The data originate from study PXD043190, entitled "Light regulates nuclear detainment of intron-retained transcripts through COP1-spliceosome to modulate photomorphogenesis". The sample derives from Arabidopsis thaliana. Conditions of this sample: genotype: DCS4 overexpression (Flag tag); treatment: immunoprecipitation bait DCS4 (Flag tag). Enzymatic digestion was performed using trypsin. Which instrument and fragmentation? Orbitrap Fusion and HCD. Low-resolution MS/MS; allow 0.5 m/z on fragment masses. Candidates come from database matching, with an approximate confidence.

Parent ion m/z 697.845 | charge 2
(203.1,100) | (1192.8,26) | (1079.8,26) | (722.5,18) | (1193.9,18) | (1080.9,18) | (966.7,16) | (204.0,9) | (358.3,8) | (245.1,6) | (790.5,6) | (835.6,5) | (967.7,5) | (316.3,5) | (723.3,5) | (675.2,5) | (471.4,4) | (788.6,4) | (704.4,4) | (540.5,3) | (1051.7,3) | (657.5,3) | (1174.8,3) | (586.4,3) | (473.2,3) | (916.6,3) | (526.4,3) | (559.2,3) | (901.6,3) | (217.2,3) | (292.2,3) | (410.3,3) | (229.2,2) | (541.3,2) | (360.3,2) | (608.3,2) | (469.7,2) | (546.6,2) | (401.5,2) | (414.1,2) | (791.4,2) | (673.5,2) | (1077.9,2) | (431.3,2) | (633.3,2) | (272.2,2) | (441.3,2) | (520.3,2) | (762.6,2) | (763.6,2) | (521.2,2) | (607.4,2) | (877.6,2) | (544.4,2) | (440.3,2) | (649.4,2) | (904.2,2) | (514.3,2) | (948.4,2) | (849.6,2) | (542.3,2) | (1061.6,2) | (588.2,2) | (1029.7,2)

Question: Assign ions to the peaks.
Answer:
m/z 203.1: y2 +PS
m/z 316.3: y3 +I
m/z 673.5: y6 +PFL
m/z 788.6: y7 +D
m/z 292.2: b2 +YK
m/z 722.5: b6
m/z 966.7: b8 +PF
m/z 1079.8: b9 +L
m/z 1192.8: b10 +I
m/z 704.4: b6-H2O
m/z 1174.8: b10-H2O
m/z 1051.7: a9
m/z 723.3: b6 isotope
m/z 967.7: b8 isotope
m/z 1080.9: b9 isotope
m/z 1193.9: b10 isotope

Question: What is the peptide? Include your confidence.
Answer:
1. YKDEADPFLIPS [0.99]